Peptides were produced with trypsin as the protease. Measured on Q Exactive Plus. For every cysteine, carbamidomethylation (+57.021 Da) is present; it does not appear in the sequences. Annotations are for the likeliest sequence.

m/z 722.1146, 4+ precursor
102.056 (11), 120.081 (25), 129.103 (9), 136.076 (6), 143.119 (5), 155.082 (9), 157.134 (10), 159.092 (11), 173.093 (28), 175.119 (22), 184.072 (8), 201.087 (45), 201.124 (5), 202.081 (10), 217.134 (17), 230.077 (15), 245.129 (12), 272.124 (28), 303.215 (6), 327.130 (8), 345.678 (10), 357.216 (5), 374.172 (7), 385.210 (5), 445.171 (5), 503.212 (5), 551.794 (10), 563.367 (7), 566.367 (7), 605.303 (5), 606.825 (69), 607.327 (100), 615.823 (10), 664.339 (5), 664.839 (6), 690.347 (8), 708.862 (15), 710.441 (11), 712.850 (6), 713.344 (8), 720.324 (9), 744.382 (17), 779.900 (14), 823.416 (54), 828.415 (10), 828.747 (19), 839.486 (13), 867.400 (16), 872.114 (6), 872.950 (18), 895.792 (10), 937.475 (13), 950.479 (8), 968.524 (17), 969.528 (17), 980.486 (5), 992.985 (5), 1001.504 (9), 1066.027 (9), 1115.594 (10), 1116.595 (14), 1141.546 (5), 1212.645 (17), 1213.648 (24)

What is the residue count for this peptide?
Residues: 26.

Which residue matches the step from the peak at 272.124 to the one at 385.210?
The difference is 113.086, which corresponds to leucine or isoleucine (L/I), residue mass 113.084.

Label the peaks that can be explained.
102.056: immonium E
159.092: immonium W
173.093: a2
175.119: y1
201.087: b2
272.124: b3
345.678: y6^2
357.216: a4
385.210: b4
551.794: y10^2
615.823: y11^2
690.347: y6
708.862: y12^2
744.382: y13^2
779.900: y14^2
823.416: y15^2
872.114: y23^3
872.950: y16^2
895.792: y24^3
937.475: y17^2
992.985: y18-NH3^2
1001.504: y18^2
1066.027: y19^2
1141.546: b10

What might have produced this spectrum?
AEAIQNKEQEVSAAWQALLDACAGRR
Chance of being right: 99%

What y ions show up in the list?
y1, y6, y10, y11, y12, y13, y14, y15, y16, y17, y18, y19, y23 and y24.